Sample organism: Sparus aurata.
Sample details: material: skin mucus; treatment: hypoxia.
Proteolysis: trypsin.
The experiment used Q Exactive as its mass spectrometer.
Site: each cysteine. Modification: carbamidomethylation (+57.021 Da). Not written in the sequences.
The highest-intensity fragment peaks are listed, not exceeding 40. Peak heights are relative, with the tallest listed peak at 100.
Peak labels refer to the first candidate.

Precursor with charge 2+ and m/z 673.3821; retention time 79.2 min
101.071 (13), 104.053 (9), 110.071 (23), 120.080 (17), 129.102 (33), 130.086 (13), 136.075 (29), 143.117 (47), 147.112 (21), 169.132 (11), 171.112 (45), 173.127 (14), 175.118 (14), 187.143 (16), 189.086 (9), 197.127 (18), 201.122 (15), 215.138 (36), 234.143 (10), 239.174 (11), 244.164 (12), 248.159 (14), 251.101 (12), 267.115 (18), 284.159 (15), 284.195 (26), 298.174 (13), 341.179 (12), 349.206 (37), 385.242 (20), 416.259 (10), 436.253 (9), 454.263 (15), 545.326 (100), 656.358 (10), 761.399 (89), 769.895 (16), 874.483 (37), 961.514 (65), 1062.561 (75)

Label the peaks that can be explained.
y1-H2O+ 129.102; y1-NH3+ 130.086; a2+ 143.117; y1+ 147.112; internal-PV-CO 169.132; b2+ 171.112; internal-SI-CO 173.127; internal-IT-CO 187.143; internal-TS 189.086; internal-PV 197.127; internal-SI 201.122; internal-IT 215.138; y2+ 248.159; b3+ 284.195; internal-PVT 298.174; y3+ 349.206; b4+ 385.242; b5-H2O+ 454.263; y5+ 545.326; y6-H2O+ 656.358; y7+ 761.399; y8+ 874.483; y9+ 961.514; y10+ 1062.561

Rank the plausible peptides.
* GLITSISEPVTTK, high

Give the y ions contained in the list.
y1, y2, y3, y5, y7, y8, y9 and y10.

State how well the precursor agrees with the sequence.
The error is -0.3 ppm, given a calculated m/z of 673.3823.

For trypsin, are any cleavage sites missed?
No missed sites.

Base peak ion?
m/z 545.326 represents y5+, namely the last 5 residues (PVTTK), charge 1+.